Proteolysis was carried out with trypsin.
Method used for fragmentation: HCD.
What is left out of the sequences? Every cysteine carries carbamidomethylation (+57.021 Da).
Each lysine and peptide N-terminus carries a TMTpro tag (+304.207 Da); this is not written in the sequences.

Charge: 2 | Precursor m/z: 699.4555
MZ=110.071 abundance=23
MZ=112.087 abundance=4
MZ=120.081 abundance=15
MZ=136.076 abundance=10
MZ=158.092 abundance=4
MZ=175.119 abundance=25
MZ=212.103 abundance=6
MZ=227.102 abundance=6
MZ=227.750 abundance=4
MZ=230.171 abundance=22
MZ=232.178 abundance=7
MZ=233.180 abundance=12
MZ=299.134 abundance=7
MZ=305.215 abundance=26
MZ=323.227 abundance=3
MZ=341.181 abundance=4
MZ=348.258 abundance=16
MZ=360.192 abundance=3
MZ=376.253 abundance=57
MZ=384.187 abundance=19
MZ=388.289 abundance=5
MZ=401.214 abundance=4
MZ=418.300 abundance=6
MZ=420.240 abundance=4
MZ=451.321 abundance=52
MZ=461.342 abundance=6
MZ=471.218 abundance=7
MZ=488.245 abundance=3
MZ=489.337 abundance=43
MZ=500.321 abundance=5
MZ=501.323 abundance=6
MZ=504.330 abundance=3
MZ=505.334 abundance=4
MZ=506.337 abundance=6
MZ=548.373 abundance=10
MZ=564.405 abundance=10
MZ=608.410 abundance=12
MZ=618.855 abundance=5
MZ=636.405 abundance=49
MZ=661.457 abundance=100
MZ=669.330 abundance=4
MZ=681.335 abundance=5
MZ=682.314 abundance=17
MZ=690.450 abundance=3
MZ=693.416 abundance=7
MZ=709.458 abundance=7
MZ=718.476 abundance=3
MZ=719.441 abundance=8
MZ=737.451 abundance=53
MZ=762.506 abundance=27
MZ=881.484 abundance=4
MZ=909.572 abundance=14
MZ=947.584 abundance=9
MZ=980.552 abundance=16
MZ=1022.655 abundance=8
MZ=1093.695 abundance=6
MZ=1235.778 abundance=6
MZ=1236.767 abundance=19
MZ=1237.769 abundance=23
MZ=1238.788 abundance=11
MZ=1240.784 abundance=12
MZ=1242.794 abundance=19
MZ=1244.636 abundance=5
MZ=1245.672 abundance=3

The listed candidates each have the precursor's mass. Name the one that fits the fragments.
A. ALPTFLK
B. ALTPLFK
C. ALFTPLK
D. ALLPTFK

C, ALFTPLK. Ion types: b and y; matched: 7 for A, 6 for B, 11 for C and 6 for D.

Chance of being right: 99%
Peak labels: y1 (451.321) | y2 (564.405) | y3 (661.457) | y4 (762.506) | y5 (909.572) | y6 (1022.655) | b1 (376.253) | b2 (489.337) | b3 (636.405) | b4 (737.451) | b6 (947.584) | b4-H2O (719.441) | a1 (348.258) | a2 (461.342) | a3 (608.410) | a4 (709.458) | prec-H2O(2+) (690.450) | Imm-F (120.081) | tag ion (305.215)